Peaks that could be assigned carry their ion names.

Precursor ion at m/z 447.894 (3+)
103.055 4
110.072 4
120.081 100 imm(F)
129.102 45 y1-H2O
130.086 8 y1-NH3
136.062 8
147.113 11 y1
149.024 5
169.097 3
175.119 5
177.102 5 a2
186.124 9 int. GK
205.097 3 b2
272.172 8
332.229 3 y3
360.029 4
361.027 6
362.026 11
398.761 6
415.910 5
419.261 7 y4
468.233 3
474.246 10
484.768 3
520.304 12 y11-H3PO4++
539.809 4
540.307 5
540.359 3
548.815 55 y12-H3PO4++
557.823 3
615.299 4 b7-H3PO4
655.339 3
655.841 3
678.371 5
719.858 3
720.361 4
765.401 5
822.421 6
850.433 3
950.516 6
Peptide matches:
1. FGGS[Phospho]RAGPLSGKK | secure
Modified residues: phosphorylation on S4
Theoretical neutral mass: 1340.6602 Da
Bond coverage: 4 of 12
Protein: Probable ATP-dependent RNA helicase DDX5 (DDX5, P17844)
Position in protein: 21-33
Stretches of unproven order: F1-G2, G3-L9, G11-K12

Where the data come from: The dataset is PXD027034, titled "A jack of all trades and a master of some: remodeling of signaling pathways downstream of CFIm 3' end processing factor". Sample source (organism): Homo sapiens. Acquired on Q Exactive HF.